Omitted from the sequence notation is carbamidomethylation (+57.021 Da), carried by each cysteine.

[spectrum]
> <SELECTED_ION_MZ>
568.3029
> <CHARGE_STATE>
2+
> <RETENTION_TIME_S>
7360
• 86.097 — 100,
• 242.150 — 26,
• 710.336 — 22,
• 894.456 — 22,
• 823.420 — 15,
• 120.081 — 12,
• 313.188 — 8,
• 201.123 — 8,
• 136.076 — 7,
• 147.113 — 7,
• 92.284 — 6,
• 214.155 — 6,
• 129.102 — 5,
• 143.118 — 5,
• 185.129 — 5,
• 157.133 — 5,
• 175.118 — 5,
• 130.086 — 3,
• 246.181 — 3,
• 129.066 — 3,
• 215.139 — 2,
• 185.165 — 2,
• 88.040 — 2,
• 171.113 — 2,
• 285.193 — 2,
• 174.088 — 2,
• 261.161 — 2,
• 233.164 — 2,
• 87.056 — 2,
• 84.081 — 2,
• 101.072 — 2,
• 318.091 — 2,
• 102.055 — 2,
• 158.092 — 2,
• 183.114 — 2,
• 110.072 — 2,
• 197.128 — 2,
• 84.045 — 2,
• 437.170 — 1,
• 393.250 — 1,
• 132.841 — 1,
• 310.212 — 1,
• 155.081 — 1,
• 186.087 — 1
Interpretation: AGIALSDDFVK 99%
Modifications: none
Molecular formula: C51H82N12O17
Precursor mass error: -0.7 ppm
Explained intensity: 85%
Bonds covered: 7 of 10
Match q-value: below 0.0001
Source protein: glyceraldehyde-3-phosphate dehydrogenase (phosphorylating) (THAPSDRAFT_28239, B8C246)
Location: 579-589
Residues the ladder does not order: A1-G2, S6-D8
Identified fragments: {"imm. L/I": 86.097, "b3": 242.150, "y6": 710.336, "y8": 894.456, "y7": 823.420, "imm. F": 120.081, "b4": 313.188, "LS internal": 201.123, "y1": 147.113, "a3": 214.155, "y1-H2O": 129.102, "GI-CO internal": 143.118, "IA internal": 185.129, "IA-CO internal": 157.133, "y1-NH3": 130.086, "y2": 246.181, "b2": 129.066, "imm. D": 88.040, "GI internal": 171.113, "a4": 285.193, "imm. K-NH3": 84.081, "a2": 101.072, "SDD internal": 318.091, "LS-H2O internal": 183.114, "y3": 393.250}

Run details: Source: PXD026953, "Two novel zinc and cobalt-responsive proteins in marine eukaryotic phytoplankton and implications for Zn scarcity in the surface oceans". Conditions of this sample: organism: Thalassiosira pseudonana; strain: CCMP1335; material: whole cells; treatment: zinc added (no cobalt); time: log phase; medium: EDTA-buffered trace metal seawater medium. The peptides come from proteins digested with trypsin. Data were collected on Q Exactive.